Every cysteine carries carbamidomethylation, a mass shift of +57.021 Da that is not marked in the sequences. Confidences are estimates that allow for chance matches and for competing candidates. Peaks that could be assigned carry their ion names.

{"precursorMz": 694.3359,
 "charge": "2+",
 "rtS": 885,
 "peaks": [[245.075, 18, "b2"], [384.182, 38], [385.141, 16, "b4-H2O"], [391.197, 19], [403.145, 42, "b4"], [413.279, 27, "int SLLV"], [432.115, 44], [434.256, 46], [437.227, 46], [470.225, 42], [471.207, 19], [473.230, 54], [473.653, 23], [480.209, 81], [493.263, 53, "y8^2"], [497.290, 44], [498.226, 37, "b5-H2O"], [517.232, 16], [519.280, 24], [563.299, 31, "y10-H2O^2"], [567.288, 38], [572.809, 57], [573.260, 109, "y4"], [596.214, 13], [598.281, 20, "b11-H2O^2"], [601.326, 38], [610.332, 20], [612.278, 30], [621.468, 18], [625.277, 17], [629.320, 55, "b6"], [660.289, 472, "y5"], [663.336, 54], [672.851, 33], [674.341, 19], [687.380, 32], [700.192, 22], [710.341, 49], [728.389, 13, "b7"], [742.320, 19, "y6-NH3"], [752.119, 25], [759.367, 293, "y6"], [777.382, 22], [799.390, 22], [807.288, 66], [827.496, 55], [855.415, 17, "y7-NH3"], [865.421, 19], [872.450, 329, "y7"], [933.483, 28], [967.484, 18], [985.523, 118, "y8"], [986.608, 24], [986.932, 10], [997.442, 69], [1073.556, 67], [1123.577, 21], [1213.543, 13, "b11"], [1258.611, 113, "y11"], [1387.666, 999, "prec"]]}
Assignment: EDASLLVSTCHR, probability 0.99
Formula: C56H94N18O21S; Precursor mass error: +0.8 ppm; Cleavages seen: 8 of 11; Order not shown by the fragments: A3-S4, T9-H11

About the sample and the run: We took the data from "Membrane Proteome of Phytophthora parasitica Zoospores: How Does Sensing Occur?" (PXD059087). Organism(s): Phytophthora nicotianae. Sample details: material: zoospore flagella membrane fraction; time: zoospore stage; medium: V8 liquid medium, then 2% water agar for 7 days, zoospores released in water; extract: membrane-enriched (Mem-PER), SDS-PAGE gel band in-gel tryptic digest. Protease used: trypsin. The mass spectrometer used for acquisition was timsTOF Pro.